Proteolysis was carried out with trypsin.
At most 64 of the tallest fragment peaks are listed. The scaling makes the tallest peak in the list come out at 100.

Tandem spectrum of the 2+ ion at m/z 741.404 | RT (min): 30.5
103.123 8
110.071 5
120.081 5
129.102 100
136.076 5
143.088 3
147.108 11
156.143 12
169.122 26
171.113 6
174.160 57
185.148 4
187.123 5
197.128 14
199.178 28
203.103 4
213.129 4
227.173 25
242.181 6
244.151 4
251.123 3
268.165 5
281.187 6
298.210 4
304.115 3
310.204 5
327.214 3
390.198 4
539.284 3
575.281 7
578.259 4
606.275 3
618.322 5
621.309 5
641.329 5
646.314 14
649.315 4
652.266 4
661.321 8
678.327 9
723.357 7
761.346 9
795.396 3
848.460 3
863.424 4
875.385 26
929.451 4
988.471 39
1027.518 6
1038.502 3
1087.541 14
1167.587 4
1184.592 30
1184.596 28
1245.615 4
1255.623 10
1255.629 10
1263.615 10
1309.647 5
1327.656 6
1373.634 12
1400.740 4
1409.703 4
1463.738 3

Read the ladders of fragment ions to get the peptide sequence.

The precursor ion (m/z 741.404, charge 2+) has a neutral mass of 1480.793 Da.

From the C-terminus, the y series, with water plus one proton (19.018) as its origin:
y(n) 390.198: +371.180 = a stretch that the mass alone does not identify
y(n) 575.281: +185.083 = a gap, perhaps A + N, or G + Q
y(n) 646.314: +71.033 = A
y(n) 761.346: +115.032 = D
y(n) 875.385: +114.039 = N
y(n) 988.471: +113.086 = L/I
y(n) 1087.541: +99.070 = V
y(n) 1184.592: +97.051 = P
y(n) 1255.629: +71.037 = A
Taking the last y ion from MH+ leaves 226.17 = a mass that would fit L/I + L/I

b series, N-terminal end first, starting from the mass of a proton (1.007):
b2 227.173: +226.166 = a mass that would fit L/I + L/I
b3 298.210: +71.037 = A

Sequence with mass gaps: (226.166 Da)APVLNDA(185.083 Da)(371.180 Da). Leu and Ile weigh the same, so both are written L.

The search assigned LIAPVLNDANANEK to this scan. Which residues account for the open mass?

226.166 = LI (calculated 226.168)
185.083 = NA (calculated 185.080)
371.180 = NEK (calculated 371.180)
Whole peptide: calculated 1480.789 Da, measured 1480.793.

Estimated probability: 0.99
What each peak is:
m/z 129.102: y1-H2O
m/z 199.178: a2
m/z 227.173: b2
m/z 268.165: int. APV
m/z 298.210: b3
m/z 390.198: y3
m/z 539.284: int. PVLND
m/z 575.281: y5
m/z 646.314: y6
m/z 761.346: y7
m/z 875.385: y8
m/z 988.471: y9
m/z 1087.541: y10
m/z 1184.592: y11
m/z 1255.629: y12